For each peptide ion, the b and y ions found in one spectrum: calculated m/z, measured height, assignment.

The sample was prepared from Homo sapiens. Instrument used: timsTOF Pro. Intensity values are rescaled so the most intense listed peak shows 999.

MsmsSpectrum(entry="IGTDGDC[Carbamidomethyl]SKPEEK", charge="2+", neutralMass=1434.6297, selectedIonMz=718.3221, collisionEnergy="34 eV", ions=[(387.19,687,"b4"),(502.25,999,"y4"),(559.24,898,"b6"),(630.35,687,"y5"),(717.38,495,"y6"),(719.27,458,"b7"),(877.41,660,"y7"),(934.39,82,"b9"),(1164.48,733,"y10"),(1289.53,412,"b12")])

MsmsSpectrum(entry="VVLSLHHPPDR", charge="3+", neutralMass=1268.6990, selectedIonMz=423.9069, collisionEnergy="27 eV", ions=[(290.15,740,"y2"),(311.16,350,"y5 2+"),(379.69,660,"y6 2+"),(387.20,545,"y3"),(436.23,344,"y7 2+"),(479.75,735,"y8 2+"),(484.25,603,"y4"),(536.29,511,"y9 2+"),(548.30,304,"b10 2+"),(621.31,999,"y5"),(758.37,235,"y6"),(871.45,115,"y7"),(1071.57,241,"y9")])

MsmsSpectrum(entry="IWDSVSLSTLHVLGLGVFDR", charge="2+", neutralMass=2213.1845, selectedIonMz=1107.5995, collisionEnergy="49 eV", ions=[(300.17,957,"b2"),(437.21,406,"y3"),(502.23,719,"b4"),(593.30,923,"y5"),(601.30,601,"b5"),(763.41,593,"y7"),(876.49,423,"y8"),(975.56,999,"y9"),(1225.71,398,"y11"),(1239.64,313,"b11"),(1613.90,618,"y15"),(1621.89,76,"b15")])

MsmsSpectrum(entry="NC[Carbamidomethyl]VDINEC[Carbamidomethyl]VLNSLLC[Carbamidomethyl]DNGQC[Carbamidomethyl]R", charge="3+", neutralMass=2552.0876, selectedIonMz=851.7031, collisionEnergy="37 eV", ions=[(489.18,999,"b4"),(520.23,362,"y4"),(602.26,519,"b5"),(749.30,795,"y6"),(845.35,315,"b7"),(909.33,606,"y7"),(1005.38,614,"b8"),(1022.41,841,"y8"),(1104.44,189,"b9"),(1222.53,330,"y10")])

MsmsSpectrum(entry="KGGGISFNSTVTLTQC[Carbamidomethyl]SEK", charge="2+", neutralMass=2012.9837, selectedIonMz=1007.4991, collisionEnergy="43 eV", ions=[(363.19,938,"y3"),(647.35,789,"b7"),(651.28,745,"y5"),(966.46,999,"y8"),(1253.60,342,"y11")])

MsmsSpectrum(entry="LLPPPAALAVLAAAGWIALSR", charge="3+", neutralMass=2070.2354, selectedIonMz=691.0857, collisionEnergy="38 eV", ions=[(375.24,879,"y3"),(446.27,393,"y4"),(559.36,447,"y5"),(660.41,969,"b7"),(745.44,422,"y6"),(773.49,303,"b8"),(802.46,999,"y7"),(825.99,457,"y17 2+"),(873.49,338,"y8"),(874.51,447,"y18 2+"),(943.60,109,"b10"),(944.53,616,"y9"),(1015.57,368,"y10"),(1056.68,114,"b11"),(1127.72,716,"b12"),(1128.65,482,"y11")])

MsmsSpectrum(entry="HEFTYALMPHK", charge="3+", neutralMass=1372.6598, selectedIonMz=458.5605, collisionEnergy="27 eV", ions=[(267.11,843,"b2"),(284.17,795,"y2"),(381.22,999,"y3"),(497.23,469,"b8 2+"),(512.26,401,"y4"),(515.22,720,"b4"),(625.35,734,"y5"),(678.29,333,"b5"),(696.39,544,"y6"),(749.33,788,"b6"),(862.41,320,"b7")])

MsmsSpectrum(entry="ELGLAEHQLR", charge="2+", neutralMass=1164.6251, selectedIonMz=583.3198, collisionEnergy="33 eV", ions=[(288.20,379,"y2"),(300.16,776,"b3"),(416.26,705,"y3"),(553.32,682,"y4"),(682.36,999,"y5"),(753.40,518,"y6"),(866.48,370,"y7"),(878.44,250,"b8"),(923.51,642,"y8"),(1036.59,535,"y9")])

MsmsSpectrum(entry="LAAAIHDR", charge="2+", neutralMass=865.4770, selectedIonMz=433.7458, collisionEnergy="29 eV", ions=[(256.17,373,"b3"),(290.15,282,"y2"),(540.29,532,"y4"),(611.33,999,"y5"),(692.37,205,"b7")])

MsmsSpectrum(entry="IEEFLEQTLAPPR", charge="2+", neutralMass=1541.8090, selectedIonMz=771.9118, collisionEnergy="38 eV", ions=[(243.13,569,"b2"),(369.22,922,"y3"),(372.18,999,"b3"),(440.26,476,"y4"),(519.24,830,"b4"),(553.35,369,"y5"),(654.39,776,"y6"),(761.37,684,"b6"),(782.45,807,"y7"),(889.43,330,"b7"),(911.49,607,"y8"),(1024.58,592,"y9"),(1171.65,400,"y10"),(1300.69,692,"y11")])

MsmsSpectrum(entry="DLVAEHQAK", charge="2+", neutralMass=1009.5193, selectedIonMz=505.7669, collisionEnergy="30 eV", ions=[(229.12,759,"b2"),(328.19,127,"b3"),(346.21,999,"y3"),(399.22,946,"b4"),(483.27,613,"y4"),(528.27,420,"b5"),(612.31,380,"y5"),(683.35,886,"y6"),(782.42,526,"y7")])

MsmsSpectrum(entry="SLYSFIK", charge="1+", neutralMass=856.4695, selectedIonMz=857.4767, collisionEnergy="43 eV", ions=[(260.20,238,"y2"),(364.19,999,"b3"),(407.27,590,"y3"),(451.22,223,"b4"),(598.29,518,"b5"),(657.36,585,"y5"),(711.37,476,"b6"),(770.44,217,"y6")])

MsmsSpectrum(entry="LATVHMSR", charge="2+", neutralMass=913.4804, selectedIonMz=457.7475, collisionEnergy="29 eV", ions=[(262.15,278,"y2"),(393.19,668,"y3"),(522.30,275,"b5"),(530.25,474,"y4"),(629.32,559,"y5"),(653.34,140,"b6"),(730.37,999,"y6"),(740.38,180,"b7"),(801.40,671,"y7")])

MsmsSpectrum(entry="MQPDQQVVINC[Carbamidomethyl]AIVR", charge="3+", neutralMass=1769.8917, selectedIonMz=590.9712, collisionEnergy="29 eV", ions=[(458.31,551,"y4"),(618.34,364,"y5"),(728.30,476,"b6"),(732.38,999,"y6"),(827.37,644,"b7"),(845.47,616,"y7"),(926.44,616,"b8"),(944.53,616,"y8"),(1043.60,467,"y9"),(1171.66,401,"y10")])